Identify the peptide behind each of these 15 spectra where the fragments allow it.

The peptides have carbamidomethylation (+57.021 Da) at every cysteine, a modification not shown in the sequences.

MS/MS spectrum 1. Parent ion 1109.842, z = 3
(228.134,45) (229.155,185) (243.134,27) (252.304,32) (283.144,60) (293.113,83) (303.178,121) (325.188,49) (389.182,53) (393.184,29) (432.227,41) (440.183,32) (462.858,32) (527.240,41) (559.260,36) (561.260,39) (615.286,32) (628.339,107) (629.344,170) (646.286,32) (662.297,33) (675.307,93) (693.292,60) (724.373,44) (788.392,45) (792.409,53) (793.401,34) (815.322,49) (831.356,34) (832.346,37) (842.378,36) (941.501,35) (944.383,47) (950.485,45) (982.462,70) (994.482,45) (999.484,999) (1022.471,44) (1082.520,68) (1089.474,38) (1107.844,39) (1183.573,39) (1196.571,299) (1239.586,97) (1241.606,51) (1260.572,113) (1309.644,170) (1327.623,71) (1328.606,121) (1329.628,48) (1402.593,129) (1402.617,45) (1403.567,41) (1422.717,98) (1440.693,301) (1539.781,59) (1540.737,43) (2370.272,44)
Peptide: ADNNFNK[+27.9949]EQQNAFYEILNM[+15.9949]PNLNEEQR - 35%; something else - 65%
Assigned peaks: y2 303.18, PNL internal 325.19, y3 432.23, FYE internal 440.18, y4 561.26, y5 675.31, b12-NH3 2+ 693.29, y6 788.39, b7-NH3 815.32, b7 832.35, b8-NH3 944.38, y8-NH3 982.46, y8 999.48, y9-CH4SO 1082.52, b9 1089.47, y10-CH4SO 1196.57, y20-H2O 2+ 1239.59, y10 1260.57, y11-CH4SO 1309.64, b12 1402.59

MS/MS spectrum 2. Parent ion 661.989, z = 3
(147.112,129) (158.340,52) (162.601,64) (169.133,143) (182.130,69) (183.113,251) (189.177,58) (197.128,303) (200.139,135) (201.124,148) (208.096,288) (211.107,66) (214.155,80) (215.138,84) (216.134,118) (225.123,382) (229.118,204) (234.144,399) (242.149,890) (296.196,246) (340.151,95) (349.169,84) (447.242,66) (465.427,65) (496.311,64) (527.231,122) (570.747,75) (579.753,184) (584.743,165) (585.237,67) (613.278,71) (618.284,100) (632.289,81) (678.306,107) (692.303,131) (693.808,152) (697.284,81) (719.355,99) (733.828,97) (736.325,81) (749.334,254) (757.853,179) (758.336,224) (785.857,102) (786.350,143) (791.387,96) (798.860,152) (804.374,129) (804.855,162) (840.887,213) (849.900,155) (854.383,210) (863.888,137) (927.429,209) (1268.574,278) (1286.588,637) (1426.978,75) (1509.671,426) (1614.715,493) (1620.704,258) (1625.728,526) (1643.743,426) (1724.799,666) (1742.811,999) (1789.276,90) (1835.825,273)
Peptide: LQVELDSVTGLLNQSDSK with a calcium ion in place of two protons (+37.947 Da); the site is not settled - 90%
From protein: Myosin-9 (Myh9, Q62812)
Assigned peaks: y1 147.11, VT-H2O internal 183.11, VT internal 201.12, VE-H2O internal 211.11, a2 214.16, y2-H2O 216.13, b2-NH3 225.12, VE internal 229.12, y2 234.14, b2 242.15, y3 349.17, y6 678.31, y13-H2O 2+ 692.30, b6 736.33, y14-NH3 2+ 749.33, y14 2+ 757.85, y7 791.39, y17-NH3 2+ 927.43, y15-H2O 1625.73, y15 1643.74, y16-H2O 1724.80, y16 1742.81

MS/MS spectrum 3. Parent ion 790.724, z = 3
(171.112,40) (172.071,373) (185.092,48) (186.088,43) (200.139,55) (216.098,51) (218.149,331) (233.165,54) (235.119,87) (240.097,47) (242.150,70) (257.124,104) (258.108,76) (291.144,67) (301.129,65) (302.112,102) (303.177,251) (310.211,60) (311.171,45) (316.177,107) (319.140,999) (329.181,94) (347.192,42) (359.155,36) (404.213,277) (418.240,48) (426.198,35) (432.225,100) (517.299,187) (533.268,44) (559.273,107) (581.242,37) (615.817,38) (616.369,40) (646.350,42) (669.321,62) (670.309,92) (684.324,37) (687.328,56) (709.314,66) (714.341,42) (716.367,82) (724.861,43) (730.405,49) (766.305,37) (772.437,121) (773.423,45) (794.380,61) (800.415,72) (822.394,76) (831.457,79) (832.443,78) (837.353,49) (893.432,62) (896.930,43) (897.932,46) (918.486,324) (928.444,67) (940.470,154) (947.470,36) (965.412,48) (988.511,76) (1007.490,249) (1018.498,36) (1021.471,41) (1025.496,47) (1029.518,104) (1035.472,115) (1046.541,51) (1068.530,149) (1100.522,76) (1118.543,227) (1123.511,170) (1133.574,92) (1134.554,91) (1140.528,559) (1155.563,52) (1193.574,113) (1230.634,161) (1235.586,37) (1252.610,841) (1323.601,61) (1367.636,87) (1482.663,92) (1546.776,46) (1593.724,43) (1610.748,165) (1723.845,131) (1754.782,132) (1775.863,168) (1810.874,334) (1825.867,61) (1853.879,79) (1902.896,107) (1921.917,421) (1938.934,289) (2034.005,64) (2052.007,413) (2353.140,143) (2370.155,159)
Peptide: NGFIQSLKDDPSQSTNVLGEAK, carrying a sodium ion in place of a proton (+21.982 Da) at an undetermined site - 90%
From protein: Immunoglobulin G-binding protein A (spa, P38507)
Assigned peaks: LG internal 171.11, b2 172.07, PS internal 185.09, y2-H2O 200.14, QS internal 216.10, y2 218.15, GEA-H2O internal 240.10, IQ internal 242.15, GEA internal 258.11, a3 291.14, b3-H2O 301.13, b3-NH3 302.11, b3 319.14, y3-H2O 329.18, y3 347.19, y4 404.21, b4 432.23, y5 517.30, y12 2+ 615.82, y6 616.37, y13 2+ 684.32, y7 730.41, y8 831.46, y17-H2O 2+ 896.93, y9 918.49, y10-NH3 1029.52, y10 1046.54, b10-NH3 1123.51, y11 1133.57, b10 1140.53, y12 1230.63, y13 1367.64, y14 1482.66, y15-NH3 1593.72, y15 1610.75, y16 1723.85, b16 1754.78, y17 1810.87, a17 1825.87, b17 1853.88, y18-NH3 1921.92, y18 1938.93, y19-H2O 2034.01, y19 2052.01, parent 2370.16

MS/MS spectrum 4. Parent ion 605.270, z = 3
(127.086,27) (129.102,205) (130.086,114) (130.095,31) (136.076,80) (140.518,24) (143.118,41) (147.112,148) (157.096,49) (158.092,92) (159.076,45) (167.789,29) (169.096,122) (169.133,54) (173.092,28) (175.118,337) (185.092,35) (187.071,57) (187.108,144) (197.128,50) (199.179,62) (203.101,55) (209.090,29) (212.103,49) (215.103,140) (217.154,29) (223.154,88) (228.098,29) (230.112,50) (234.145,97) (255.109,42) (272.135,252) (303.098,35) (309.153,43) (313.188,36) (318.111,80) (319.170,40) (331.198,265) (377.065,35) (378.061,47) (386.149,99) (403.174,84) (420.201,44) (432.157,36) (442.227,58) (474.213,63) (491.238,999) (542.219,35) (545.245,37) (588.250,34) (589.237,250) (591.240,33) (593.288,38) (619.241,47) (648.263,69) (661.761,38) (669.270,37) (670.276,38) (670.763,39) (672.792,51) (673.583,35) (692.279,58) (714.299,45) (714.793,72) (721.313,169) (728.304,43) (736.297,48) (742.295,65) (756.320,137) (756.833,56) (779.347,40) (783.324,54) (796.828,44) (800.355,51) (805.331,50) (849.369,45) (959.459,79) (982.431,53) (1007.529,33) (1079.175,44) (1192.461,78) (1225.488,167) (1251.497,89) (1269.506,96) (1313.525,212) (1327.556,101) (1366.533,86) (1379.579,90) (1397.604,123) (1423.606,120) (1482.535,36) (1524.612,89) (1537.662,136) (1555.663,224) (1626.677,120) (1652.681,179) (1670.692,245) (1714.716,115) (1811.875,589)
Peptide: VDGTPVTQGMETTQPSK with a calcium ion in place of two protons (+37.947 Da); the site is not settled - 40%; something else - 60%
Assigned peaks: y1-H2O 129.10, y1-NH3 130.09, y1 147.11, y3-H2O 2+ 157.10, a2 187.11, b2 215.10, y2 234.15, y3-H2O 313.19, y3 331.20, y4-NH3 442.23, y12 2+ 672.79, y13 2+ 721.31, y15 2+ 800.36, y12-NH3 1327.56, y13-H2O 1423.61, y16 1714.72

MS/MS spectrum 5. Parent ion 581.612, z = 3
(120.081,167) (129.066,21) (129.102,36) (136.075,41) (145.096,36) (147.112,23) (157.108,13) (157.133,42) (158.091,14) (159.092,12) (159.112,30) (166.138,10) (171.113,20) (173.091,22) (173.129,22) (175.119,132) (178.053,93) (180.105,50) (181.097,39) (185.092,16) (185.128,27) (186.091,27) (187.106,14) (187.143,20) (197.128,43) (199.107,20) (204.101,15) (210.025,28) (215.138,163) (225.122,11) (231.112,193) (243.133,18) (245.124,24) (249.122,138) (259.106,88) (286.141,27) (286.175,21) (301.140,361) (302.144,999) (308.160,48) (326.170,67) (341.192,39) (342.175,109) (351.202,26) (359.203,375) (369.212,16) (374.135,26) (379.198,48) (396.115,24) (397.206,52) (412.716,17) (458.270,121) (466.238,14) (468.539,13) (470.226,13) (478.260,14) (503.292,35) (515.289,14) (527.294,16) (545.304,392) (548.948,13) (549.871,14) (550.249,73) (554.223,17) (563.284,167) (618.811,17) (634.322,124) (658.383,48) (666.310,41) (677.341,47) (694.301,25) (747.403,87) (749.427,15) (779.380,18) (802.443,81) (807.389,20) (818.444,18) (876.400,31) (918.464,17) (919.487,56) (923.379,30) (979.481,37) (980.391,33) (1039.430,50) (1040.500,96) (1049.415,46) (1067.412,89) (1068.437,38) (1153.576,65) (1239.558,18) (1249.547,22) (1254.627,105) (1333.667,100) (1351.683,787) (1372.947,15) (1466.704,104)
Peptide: EFDPTITDGSLSVPSR with a sodium ion in place of a proton (+21.982 Da) (unlocalised) - 90%
From protein: Non-muscle caldesmon (Cald1, Q62736)
Assigned peaks: imm(F) 120.08, y1-H2O 157.11, y1-NH3 158.09, SV-CO internal 159.11, PT-CO internal 171.11, y1 175.12, y3 2+ 180.11, PT-H2O internal 181.10, PS internal 185.09, SV internal 187.11, TI-CO internal 187.14, VP internal 197.13, PT internal 199.11, TI internal 215.14, y2-NH3 245.12, a2 249.12, b2-H2O 259.11, y3-H2O 341.19, y3-NH3 342.18, y3 359.20, b3-H2O 374.14, y4 458.27, y9 2+ 470.23, y5-H2O 527.29, y5 545.30, PTITD[+21.9819] internal 550.25, y12-H2O 2+ 618.81, y6 658.38, y8 802.44, y15 2+ 807.39, b8-H2O 923.38, b9-H2O 980.39, y10 1040.50, y11 1153.58, y12 1254.63, y13-H2O 1333.67, y13 1351.68, y14 1466.70

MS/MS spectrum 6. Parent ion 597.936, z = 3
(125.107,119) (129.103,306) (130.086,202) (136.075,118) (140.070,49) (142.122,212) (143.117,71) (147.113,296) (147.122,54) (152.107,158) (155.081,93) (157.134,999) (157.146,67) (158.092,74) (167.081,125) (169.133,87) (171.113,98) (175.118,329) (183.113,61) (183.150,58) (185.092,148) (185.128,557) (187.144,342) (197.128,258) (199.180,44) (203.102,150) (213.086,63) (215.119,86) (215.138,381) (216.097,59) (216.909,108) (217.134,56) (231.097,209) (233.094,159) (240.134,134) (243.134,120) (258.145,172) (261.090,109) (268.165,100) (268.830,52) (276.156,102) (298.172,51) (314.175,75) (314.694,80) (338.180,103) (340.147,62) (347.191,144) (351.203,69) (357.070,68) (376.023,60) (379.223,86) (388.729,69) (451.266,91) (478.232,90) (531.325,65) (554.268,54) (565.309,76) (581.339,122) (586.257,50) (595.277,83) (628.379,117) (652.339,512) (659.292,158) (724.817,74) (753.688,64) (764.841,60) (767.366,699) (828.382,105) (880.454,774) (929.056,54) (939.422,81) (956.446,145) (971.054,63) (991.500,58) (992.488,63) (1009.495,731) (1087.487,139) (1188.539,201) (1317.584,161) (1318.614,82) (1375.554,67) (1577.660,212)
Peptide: not identified

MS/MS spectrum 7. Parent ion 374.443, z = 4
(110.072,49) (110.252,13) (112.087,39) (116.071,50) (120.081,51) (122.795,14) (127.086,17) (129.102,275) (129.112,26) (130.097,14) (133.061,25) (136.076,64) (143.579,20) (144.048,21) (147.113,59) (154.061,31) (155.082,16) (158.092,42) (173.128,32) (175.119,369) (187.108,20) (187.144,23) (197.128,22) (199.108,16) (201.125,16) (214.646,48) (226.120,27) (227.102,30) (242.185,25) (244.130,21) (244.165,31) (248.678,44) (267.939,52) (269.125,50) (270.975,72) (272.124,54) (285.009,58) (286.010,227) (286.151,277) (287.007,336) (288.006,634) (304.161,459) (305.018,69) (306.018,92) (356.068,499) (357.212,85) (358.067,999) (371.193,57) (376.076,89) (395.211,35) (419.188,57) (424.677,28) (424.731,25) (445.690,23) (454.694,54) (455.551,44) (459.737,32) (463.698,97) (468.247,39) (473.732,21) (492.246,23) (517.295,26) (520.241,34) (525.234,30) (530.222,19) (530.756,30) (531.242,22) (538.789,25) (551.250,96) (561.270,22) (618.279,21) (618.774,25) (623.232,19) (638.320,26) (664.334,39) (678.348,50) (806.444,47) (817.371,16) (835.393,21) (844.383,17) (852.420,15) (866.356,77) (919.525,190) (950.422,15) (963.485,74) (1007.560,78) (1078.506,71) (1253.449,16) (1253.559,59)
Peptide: LKDVLLQVEDER with a calcium ion in place of two protons (+37.947 Da); the site is not settled - 90%
From protein: Myosin-9 (Myh9, Q62812)
Assigned peaks: imm(R-NH3) 112.09, imm(R) 129.11, y2-H2O 2+ 143.58, y1-NH3 158.09, y1 175.12, b2 242.19, y2-H2O 286.15, y2 304.16, b3 357.21, y3 419.19, y7-H2O 2+ 454.69, y7 2+ 463.70, y8 2+ 520.24, b9 2+ 538.79, y10-H2O 2+ 618.28, y10-NH3 2+ 618.77, y10 1253.56

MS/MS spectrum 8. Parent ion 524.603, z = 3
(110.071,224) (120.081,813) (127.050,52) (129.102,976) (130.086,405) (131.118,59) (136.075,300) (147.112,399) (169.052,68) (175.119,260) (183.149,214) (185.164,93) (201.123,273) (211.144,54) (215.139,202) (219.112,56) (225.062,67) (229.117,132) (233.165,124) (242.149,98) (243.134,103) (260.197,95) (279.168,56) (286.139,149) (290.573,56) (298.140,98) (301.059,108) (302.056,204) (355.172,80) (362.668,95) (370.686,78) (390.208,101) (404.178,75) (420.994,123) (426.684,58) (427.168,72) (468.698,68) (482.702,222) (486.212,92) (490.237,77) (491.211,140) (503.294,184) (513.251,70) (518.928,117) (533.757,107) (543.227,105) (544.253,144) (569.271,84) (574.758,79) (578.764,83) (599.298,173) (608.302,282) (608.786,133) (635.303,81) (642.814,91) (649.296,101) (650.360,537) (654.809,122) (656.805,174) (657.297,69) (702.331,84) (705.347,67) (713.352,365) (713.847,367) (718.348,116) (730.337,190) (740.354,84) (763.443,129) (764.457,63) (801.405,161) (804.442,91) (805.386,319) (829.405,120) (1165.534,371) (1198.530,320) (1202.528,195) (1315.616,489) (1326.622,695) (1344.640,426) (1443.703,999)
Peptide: KVESLQEEIAFLK with a calcium ion in place of two protons (+37.947 Da) (unlocalised) - 90%
From protein: Vimentin (Vim, P31000)
Assigned peaks: imm(F) 120.08, y1-H2O 129.10, y1-NH3 130.09, y1 147.11, SL internal 201.12, b2-NH3 211.14, EI-CO internal 215.14, AF internal 219.11, VE internal 229.12, LQ internal 242.15, EI internal 243.13, y2 260.20, b5 2+ 279.17, b7 2+ 426.68, b8-NH3 2+ 482.70, b8 2+ 491.21, parent-NH3 3+ 518.93, b10-NH3 2+ 574.76, y10-H2O 2+ 599.30, y10 2+ 608.30, b11 2+ 656.81, b12 2+ 713.35, y12-NH3 2+ 713.85, b10 1165.53, y11-H2O 1326.62, y11 1344.64, y12 1443.70

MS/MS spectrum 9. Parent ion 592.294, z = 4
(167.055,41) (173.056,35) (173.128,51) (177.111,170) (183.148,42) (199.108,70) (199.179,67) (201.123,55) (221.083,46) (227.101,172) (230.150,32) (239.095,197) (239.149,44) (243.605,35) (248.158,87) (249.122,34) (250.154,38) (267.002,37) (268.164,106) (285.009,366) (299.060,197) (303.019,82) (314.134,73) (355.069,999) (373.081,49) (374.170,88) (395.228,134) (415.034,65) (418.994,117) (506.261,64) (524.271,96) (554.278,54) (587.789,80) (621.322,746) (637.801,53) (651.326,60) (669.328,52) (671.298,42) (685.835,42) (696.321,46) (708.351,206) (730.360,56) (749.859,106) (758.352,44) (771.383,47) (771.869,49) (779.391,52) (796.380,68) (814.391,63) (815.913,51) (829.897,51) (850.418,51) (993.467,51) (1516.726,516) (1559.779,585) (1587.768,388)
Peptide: GPLLDDGALLQAVSAGAASPEFTK with a calcium ion in place of two protons (+37.947 Da); the site is not settled - 40%; something else - 60%
Assigned peaks: y2-H2O 230.15, y2 248.16, b3-H2O 250.15, b3 268.16, SPE internal 314.13, PEF internal 374.17, y3 395.23, y4-H2O 506.26, y4 524.27, parent-H2O 4+ 587.79, y5 621.32, y6 708.35, y7 779.39, y8 850.42, y20 2+ 993.47, b16 1516.73, b17 1587.77

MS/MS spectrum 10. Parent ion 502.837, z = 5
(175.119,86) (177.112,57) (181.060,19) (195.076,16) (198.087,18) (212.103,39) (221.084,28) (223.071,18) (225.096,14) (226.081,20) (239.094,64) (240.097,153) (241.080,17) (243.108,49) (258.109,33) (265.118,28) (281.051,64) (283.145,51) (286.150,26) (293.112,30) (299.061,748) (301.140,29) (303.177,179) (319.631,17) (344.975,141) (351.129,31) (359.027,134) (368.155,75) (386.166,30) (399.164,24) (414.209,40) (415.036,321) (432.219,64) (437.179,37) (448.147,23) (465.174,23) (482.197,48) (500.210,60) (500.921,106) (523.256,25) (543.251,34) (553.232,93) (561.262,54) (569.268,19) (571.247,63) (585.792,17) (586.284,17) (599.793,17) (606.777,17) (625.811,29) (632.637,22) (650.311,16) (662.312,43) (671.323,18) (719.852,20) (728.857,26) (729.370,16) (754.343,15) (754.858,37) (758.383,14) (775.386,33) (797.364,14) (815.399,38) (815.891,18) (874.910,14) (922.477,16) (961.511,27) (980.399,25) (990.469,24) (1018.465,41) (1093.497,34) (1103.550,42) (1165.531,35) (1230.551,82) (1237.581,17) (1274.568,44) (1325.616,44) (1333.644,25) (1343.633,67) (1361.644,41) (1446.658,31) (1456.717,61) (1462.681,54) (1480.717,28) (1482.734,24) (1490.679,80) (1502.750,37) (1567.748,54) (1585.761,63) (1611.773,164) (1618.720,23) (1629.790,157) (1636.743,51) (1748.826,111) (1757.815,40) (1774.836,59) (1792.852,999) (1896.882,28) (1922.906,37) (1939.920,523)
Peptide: no confident match

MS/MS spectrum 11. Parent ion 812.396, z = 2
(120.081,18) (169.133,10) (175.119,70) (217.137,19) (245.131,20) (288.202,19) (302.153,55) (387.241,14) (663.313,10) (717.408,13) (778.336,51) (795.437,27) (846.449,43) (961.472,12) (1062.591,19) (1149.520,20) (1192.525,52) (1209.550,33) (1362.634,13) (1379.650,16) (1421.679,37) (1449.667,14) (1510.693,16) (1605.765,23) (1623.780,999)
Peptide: IMGIPEDEQMGLLR and a sodium ion in place of a proton (+21.982 Da), position not fixed by the fragments - 90%
From protein: Myosin-9 (Myh9, Q62812)
Assigned peaks: y1 175.12, a2 217.14, b2 245.13, y2 288.20, b3 302.15, b6 663.31, y6 717.41, b7 778.34, y7 846.45, y8 961.47, y10-NH3 1192.53, y10 1209.55, y12-NH3 1362.63, y12 1379.65, a13 1421.68, b13 1449.67, y13 1510.69, parent 1623.78

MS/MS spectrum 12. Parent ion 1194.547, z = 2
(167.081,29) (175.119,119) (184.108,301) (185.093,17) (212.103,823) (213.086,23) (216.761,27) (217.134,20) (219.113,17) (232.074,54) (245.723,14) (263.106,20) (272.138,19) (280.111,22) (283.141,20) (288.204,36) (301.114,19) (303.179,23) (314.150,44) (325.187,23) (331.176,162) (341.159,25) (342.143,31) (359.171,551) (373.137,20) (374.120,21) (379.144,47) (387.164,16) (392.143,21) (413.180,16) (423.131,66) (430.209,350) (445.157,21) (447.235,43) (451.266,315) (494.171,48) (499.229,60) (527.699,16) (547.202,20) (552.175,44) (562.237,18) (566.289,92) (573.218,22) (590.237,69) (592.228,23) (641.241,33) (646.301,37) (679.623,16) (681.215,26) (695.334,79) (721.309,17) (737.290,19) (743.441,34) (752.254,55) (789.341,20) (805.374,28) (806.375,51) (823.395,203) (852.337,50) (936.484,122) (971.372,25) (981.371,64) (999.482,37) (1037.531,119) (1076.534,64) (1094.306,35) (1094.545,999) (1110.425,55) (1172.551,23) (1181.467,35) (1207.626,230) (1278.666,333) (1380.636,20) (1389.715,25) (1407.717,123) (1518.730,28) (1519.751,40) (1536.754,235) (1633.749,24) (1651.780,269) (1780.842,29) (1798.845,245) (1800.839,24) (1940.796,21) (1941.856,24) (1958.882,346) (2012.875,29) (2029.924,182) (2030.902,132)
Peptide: [+26.0157]-NAFACFDEEAIGTIQEDYLR - 90%
Modified residues: an acetaldehyde adduct on the N-terminus
Assigned peaks: y1 175.12, a2 184.11, b2 212.10, AF internal 219.11, AC internal 232.07, y2 288.20, a3 331.18, b3-H2O 341.16, b3-NH3 342.14, b3 359.17, QED internal 373.14, DEE internal 374.12, FAC internal 379.14, FDE internal 392.14, b4-NH3 413.18, CFD internal 423.13, b4 430.21, DEEA internal 445.16, y3 451.27, ACFD internal 494.17, CFDE internal 552.18, y4 566.29, b5-NH3 573.22, b5 590.24, y5 695.33, y6-H2O 805.37, y6-NH3 806.38, y6 823.40, b7 852.34, y7 936.48, b8 981.37, y8 1037.53, y9-H2O 1076.53, y9 1094.55, b9 1110.43, b10 1181.47, y10 1207.63, y11 1278.67, y12-H2O 1389.72, y12 1407.72, y13-H2O 1518.73, y13 1536.75, y14 1651.78, y15-H2O 1780.84, y15 1798.85, y16-NH3 1941.86, y16 1958.88, y17-NH3 2012.88, y17 2029.92

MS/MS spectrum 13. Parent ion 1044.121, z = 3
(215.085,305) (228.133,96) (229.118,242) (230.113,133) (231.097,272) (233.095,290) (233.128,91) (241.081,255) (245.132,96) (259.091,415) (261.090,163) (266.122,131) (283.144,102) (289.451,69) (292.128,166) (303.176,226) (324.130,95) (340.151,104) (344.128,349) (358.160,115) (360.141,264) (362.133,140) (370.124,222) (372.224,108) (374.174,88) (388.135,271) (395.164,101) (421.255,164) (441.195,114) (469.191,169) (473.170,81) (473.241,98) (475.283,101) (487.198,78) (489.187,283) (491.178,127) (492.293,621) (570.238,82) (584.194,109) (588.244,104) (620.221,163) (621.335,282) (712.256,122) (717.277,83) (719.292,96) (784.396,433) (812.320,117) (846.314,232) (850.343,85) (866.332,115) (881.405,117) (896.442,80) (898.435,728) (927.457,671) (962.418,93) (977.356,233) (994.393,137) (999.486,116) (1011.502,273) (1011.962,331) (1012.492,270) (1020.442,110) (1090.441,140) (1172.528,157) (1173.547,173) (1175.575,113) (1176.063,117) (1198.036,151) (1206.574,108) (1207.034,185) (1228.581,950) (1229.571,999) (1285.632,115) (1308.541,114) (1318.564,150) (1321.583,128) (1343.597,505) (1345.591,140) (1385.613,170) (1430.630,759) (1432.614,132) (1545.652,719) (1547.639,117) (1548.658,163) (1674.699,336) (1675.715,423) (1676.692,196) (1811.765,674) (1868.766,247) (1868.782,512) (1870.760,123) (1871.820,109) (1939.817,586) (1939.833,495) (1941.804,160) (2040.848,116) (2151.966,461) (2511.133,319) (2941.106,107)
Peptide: MTEEEVEMLVAGHEDSN[+0.9840]GCINYEAFVR - 85%; something else - 15%
Modified residues: deamidation on N17 | From protein: Myosin light polypeptide 6 (rCG_42490, A6KSE2)
Assigned peaks: b2-H2O 215.09, IN internal 228.13, EV internal 229.12, TE internal 231.10, b2 233.10, EE-H2O internal 241.08, ML internal 245.13, EE internal 259.09, EM internal 261.09, AGH internal 266.12, GHE internal 324.13, EEV-H2O internal 340.15, b3-H2O 344.13, EEV internal 358.16, TEE internal 360.14, b3 362.13, EEE-H2O internal 370.12, EML internal 374.17, EEE internal 388.14, AGHE internal 395.16, y3 421.26, b4-H2O 473.17, VEML internal 473.24, b4 491.18, y4 492.29, b5 620.22, y5 621.34, b6 719.29, y6 784.40, y7-NH3 881.41, y7 898.44, y10 1228.58, y11 1343.60, y12 1430.63, y13 1545.65, y14 1674.70, y14 isotope 1675.72, y15 1811.77, y16 1868.78, y17 1939.82, y19 2151.97, y22 2511.13

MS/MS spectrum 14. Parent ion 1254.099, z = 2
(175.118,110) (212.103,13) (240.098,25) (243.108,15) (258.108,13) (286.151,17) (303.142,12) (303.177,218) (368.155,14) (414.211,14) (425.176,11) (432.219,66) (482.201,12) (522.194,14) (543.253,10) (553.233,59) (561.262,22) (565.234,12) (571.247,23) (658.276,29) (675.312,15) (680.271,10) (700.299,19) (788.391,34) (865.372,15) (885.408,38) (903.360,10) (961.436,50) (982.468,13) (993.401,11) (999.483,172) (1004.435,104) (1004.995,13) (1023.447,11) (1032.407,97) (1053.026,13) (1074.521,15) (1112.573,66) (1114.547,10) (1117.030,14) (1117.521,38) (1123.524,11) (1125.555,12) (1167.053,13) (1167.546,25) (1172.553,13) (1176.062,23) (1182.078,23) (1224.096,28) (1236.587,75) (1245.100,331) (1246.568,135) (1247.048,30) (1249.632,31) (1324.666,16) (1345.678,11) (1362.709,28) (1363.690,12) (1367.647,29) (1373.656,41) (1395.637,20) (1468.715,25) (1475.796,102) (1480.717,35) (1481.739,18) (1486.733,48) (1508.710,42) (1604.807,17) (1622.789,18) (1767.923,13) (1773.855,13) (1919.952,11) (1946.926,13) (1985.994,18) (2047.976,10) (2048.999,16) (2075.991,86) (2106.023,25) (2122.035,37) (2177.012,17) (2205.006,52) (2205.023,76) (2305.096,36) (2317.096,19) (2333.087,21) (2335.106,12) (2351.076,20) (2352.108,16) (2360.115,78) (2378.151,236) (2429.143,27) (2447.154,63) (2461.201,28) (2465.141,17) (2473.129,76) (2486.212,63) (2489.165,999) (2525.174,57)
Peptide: no confident match

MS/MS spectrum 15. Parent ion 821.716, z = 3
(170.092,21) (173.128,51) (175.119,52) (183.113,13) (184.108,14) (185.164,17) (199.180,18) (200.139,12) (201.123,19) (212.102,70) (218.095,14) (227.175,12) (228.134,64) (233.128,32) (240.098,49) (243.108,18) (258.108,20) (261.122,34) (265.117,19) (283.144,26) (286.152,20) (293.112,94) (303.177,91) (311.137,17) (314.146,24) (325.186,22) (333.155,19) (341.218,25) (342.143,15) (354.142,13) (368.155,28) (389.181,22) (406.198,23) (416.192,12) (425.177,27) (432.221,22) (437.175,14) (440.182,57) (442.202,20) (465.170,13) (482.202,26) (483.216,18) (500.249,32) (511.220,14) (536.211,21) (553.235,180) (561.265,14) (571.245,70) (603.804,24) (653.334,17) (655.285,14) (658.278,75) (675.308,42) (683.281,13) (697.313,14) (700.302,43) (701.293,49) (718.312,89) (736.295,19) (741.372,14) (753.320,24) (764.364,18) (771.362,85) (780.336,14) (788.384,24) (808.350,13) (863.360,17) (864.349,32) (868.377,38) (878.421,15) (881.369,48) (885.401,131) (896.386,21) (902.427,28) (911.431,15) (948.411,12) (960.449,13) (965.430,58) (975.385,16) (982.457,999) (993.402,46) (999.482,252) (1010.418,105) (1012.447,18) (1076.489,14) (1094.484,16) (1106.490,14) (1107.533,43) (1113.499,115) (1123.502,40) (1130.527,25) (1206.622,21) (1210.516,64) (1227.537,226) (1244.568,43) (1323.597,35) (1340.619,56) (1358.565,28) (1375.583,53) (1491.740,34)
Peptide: none found

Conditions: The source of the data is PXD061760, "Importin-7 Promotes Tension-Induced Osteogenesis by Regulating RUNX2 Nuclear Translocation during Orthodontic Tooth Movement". Taxonomy: Rattus norvegicus. The study asks how the nuclear transport receptor importin-7 (IPO7) promotes tension-induced osteogenesis during orthodontic tooth movement. Rat bone marrow mesenchymal stem cells (BMSCs) under cyclic tensile strain were lysed, IPO7 was immunoprecipitated with an IgG control, and the co-precipitated proteins were identified by LC-MS/MS. Digestion enzyme: trypsin. Data were collected on Q Exactive. Peaks come from MaxQuant's processed lists, in which most multiply charged fragments are given as 1+.